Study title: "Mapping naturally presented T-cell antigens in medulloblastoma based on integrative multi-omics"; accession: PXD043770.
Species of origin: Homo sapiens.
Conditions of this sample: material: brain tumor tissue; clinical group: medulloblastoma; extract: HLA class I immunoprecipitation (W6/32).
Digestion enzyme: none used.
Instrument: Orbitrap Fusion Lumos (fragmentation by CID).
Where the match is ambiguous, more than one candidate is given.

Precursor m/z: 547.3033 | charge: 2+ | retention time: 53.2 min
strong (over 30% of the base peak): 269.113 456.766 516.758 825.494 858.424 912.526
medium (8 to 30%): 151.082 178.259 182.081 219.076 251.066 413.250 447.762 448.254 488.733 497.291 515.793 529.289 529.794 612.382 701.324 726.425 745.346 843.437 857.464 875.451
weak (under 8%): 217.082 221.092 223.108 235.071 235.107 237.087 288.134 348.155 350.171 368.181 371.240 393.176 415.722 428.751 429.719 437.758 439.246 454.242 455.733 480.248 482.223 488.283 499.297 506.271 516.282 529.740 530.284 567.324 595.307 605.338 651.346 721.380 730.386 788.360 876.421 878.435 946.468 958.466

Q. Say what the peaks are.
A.
182.081 y(1) +Y
269.113 y(2) +S
368.181 y(3) +V
482.223 y(4) +N
595.307 y(5) +L
371.240 b(3) +RTI
499.297 b(4) +Q
612.382 b(5) +L
726.425 b(6) +N
825.494 b(7) +V
413.250 b(7)++
912.526 b(8) +S
456.766 b(8)++
350.171 y(3)-H2O
447.762 b(8)-H2O++
448.254 b(8)-NH3++

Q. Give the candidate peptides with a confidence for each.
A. RTIQLNVSY
Conf.: 99%

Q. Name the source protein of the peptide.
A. Sialic acid-binding Ig-like lectin 6 (SIGLEC6, O43699), residues 228 to 236 (shared; other genes: 1).

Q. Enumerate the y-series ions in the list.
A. y1, y2, y3, y4 and y5.